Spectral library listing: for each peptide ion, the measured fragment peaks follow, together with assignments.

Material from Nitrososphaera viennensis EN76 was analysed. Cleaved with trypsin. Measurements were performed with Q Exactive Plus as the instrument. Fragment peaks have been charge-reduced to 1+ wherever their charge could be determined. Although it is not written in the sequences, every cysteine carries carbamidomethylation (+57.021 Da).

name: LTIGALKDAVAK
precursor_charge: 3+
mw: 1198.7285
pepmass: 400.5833
peakList:
  84.081: 97  # K-17 immonium
  86.097: 1000  # L/I immonium
  101.072: 27
  112.381: 19
  125.108: 20
  126.503: 16
  129.055: 28
  129.103: 309  # y1-18
  130.086: 40  # y1-17
  133.086: 18
  142.123: 94
  147.113: 122  # y1
  152.107: 54
  159.113: 17  # y3^2
  169.134: 20
  175.120: 20
  187.144: 552  # a2
  197.129: 29  # b2-18
  215.139: 122  # b2
  218.150: 57  # y2
  248.008: 17
  272.159: 23  # int(TIG)
  280.930: 107
  286.141: 21  # int(DAV)
  305.953: 19
  373.080: 18
  418.997: 38
  436.765: 152  # y9^2
  503.279: 44  # y5
  631.370: 24  # y6
  744.456: 22  # y7
  870.975: 22
  872.524: 176  # y9
  914.755: 19
  989.240: 22
  1182.396: 21
Match probability: 99%

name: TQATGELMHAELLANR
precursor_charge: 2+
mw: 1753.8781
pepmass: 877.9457
peakList:
  129.102: 14
  173.092: 14  # int(AT)
  175.119: 98  # y1
  187.072: 26  # int(GE)
  195.077: 87
  200.103: 10  # int(QA)
  202.119: 24  # a2
  212.103: 32  # b2-18
  230.114: 604  # b2
  233.165: 78
  255.110: 16
  283.141: 35  # b3-18
  288.119: 16  # int(TGE)
  289.162: 83  # y2
  301.151: 195  # b3
  343.172: 11  # y3-17
  359.157: 10  # int(ATGE)
  360.198: 153  # y3
  367.161: 15
  384.189: 22  # b4-18
  402.198: 32  # b4
  441.208: 47  # b5-18
  445.241: 112
  462.258: 27  # y8^2
  470.191: 19
  473.283: 118  # y4
  516.280: 20
  570.252: 62  # b6-18
  571.242: 11  # b6-17
  584.321: 17  # y10^2
  586.367: 127  # y5
  588.264: 24  # b6
  666.313: 12
  673.453: 12
  677.353: 73  # y12^2
  683.340: 33  # b7-18
  701.343: 30  # b7
  715.409: 151  # y6
  754.392: 14  # y14-18^2
  786.448: 408  # y7
  814.371: 13  # b8-18
  818.912: 22  # y15-17^2
  832.388: 17  # b8
  868.942: 93  # precursor-18^2
  923.505: 633  # y8
  951.432: 12  # b9-18
  969.446: 75  # b9
  1040.484: 32  # b10
  1054.548: 451  # y9
  1167.628: 305  # y10
  1169.542: 30
  1282.620: 16  # b12
  1296.673: 96  # y11
  1353.699: 333  # y12
  1395.699: 69  # b13
  1454.747: 416  # y13
  1507.768: 12  # y14-18
  1525.780: 566  # y14
  1754.885: 1000  # precursor
Match probability: 99%

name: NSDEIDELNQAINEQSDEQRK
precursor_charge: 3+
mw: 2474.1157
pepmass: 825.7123
peakList:
  173.129: 43
  174.087: 690  # a2
  179.576: 51
  184.072: 81  # b2-18
  185.056: 167  # b2-17
  202.082: 884  # b2
  203.066: 111  # int(SD)
  223.200: 65
  243.109: 218  # int(NQ)
  245.077: 685  # int(DE)
  261.118: 47
  282.072: 88
  299.100: 64  # b3-18
  300.081: 92  # b3-17
  305.409: 60
  314.099: 96  # int(SDE-18)
  314.144: 102  # int(NQA)
  317.111: 417  # b3
  332.110: 150  # int(SDE)
  358.161: 213  # int(DEI)
  418.160: 63  # a4
  429.125: 160  # b4-17
  431.271: 118  # y3
  446.152: 659  # b4
  531.250: 53
  560.318: 100  # y4
  600.263: 81
  602.226: 52
  762.372: 353  # y6
  780.375: 116  # y13^2
  836.919: 67  # y14^2
  890.429: 117  # y7
  901.436: 87  # y15^2
  950.448: 67  # y16-17^2
  1016.004: 152
  1019.483: 111  # y8
  1071.501: 63  # y18-17^2
  1133.514: 953  # y9
  1138.019: 59
  1246.604: 226  # y10
  1317.650: 520  # y11
  1445.696: 128  # y12
  1551.061: 60
  1559.723: 126  # y13
  1653.684: 67
  1916.897: 1000  # y16
Match probability: 99%

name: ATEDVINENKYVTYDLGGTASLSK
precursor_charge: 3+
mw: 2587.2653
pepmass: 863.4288
peakList:
  201.123: 66  # int(VT)
  234.145: 142  # y2
  237.123: 154  # int(TY-28)
  243.145: 60  # int(NK)
  244.093: 56  # int(NE)
  245.077: 45  # int(ED)
  265.118: 64  # int(TY)
  279.098: 82  # int(YD)
  282.180: 54
  284.124: 123  # b3-18
  288.203: 287
  344.145: 54  # int(EDV)
  346.125: 136  # int(TED)
  347.229: 63  # y3
  371.156: 169
  380.146: 208  # int(TYD)
  399.151: 58  # b4-18
  417.160: 299  # b4
  434.260: 146  # y4
  445.193: 44  # int(TEDV)
  484.240: 116
  486.231: 59  # int(NENK)
  488.237: 144  # a5
  498.221: 149  # b5-18
  505.299: 100  # y5
  516.231: 264  # b5
  555.278: 92
  606.343: 72  # y6
  626.317: 44
  629.315: 89  # b6
  632.335: 50
  663.369: 260  # y7
  678.898: 56
  720.388: 1000  # y8
  741.340: 47
  745.425: 90
  748.358: 55
  833.475: 438  # y9
  861.442: 69
  873.522: 124
  930.488: 53  # y10-18
  948.500: 559  # y10
  986.603: 94
  1095.598: 41
  1101.629: 160
  1111.565: 312  # y11
  1114.536: 83  # b10
  1127.506: 45
  1172.666: 202
  1212.611: 657  # y12
  1240.584: 64
  1243.702: 272
  1249.598: 41
  1277.601: 212  # b11
  1311.681: 147  # y13
  1356.791: 51
  1376.681: 98  # b12
  1439.745: 91
  1474.755: 114  # y14
  1477.726: 47  # b13
  1524.875: 568
  1726.933: 805
  1959.982: 74  # y18
  2073.050: 116  # y19
Match probability: 99%

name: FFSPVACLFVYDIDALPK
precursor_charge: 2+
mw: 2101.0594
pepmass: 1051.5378
peakList:
  147.113: 95  # y1
  169.134: 301  # int(PV-28)
  185.091: 102  # int(SP)
  197.129: 311  # int(PV)
  206.279: 36
  223.142: 68
  244.166: 1000  # y2
  257.144: 45
  267.148: 406  # a2
  268.166: 120  # int(PVA)
  274.121: 68  # int(CL)
  284.161: 217  # int(SPV)
  295.145: 432  # b2
  357.251: 57  # y3
  378.162: 39
  382.178: 129  # b3
  428.196: 111  # int(PVAC)
  428.288: 131  # y4
  449.299: 47
  541.280: 47  # int(PVACL)
  543.315: 120  # y5
  688.349: 81  # int(PVACLF)
  934.487: 298  # y8
  1033.555: 286  # y9
  1180.624: 347  # y10
  1181.646: 149
  1293.713: 161  # y11
  1453.740: 293  # y12
  1524.778: 404  # y13
  1700.942: 47
  1721.901: 52
Match probability: 99%